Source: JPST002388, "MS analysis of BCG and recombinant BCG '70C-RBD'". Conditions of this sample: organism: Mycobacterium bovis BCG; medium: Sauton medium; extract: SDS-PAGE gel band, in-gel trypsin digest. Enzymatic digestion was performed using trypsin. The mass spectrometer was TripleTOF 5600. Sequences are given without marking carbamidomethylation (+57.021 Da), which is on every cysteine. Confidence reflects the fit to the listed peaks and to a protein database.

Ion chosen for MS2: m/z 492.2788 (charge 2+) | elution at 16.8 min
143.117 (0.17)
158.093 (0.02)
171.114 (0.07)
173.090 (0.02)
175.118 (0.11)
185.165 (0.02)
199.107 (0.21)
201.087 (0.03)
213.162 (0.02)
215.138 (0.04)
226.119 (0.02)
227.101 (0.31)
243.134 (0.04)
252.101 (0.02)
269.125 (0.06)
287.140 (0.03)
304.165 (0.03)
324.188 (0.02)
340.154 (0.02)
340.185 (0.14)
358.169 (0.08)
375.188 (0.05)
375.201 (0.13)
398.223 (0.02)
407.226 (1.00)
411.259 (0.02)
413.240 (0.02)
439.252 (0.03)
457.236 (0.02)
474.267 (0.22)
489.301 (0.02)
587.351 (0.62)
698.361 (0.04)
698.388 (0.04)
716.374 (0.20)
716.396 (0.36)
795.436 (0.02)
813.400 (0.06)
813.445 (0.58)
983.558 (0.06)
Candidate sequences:
1. AVPELVAER (99%)
Modifications: none
Calculated monoisotopic mass: 982.5447 Da
Explained intensity: 89%
Backbone bonds with an ion: 7 of 8
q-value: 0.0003
Precursor neutral mass: 982.543 Da
Residues the ladder does not order: A1-V2
Peak identities:
143.117 (0.17) (a2)
158.093 (0.02) (y1-NH3)
171.114 (0.07) (b2)
173.090 (0.02) (int. AE-CO)
175.118 (0.11) (y1)
185.165 (0.02) (int. LV-CO)
199.107 (0.21) (int. PE-CO)
201.087 (0.03) (int. AE)
213.162 (0.02) (int. LV)
215.138 (0.04) (int. EL-CO)
226.119 (0.02) (n/a)
227.101 (0.31) (int. PE)
243.134 (0.04) (int. EL)
252.101 (0.02) (n/a)
269.125 (0.06) (n/a)
287.140 (0.03) (y2-NH3)
304.165 (0.03) (y2)
324.188 (0.02) (n/a)
340.154 (0.02) (n/a)
340.185 (0.14) (int. PEL)
358.169 (0.08) (y3-NH3)
375.188 (0.05) (n/a)
375.201 (0.13) (y3)
398.223 (0.02) (y7-H2O^2+)
407.226 (1.00) (y7^2+)
411.259 (0.02) (n/a)
413.240 (0.02) (int. ELVA)
439.252 (0.03) (int. VPEL)
457.236 (0.02) (y4-NH3)
474.267 (0.22) (y4)
489.301 (0.02) (n/a)
587.351 (0.62) (y5)
698.361 (0.04) (n/a)
698.388 (0.04) (y6-H2O)
716.374 (0.20) (n/a)
716.396 (0.36) (y6)
795.436 (0.02) (y7-H2O)
813.400 (0.06) (n/a)
813.445 (0.58) (y7)
983.558 (0.06) (precursor)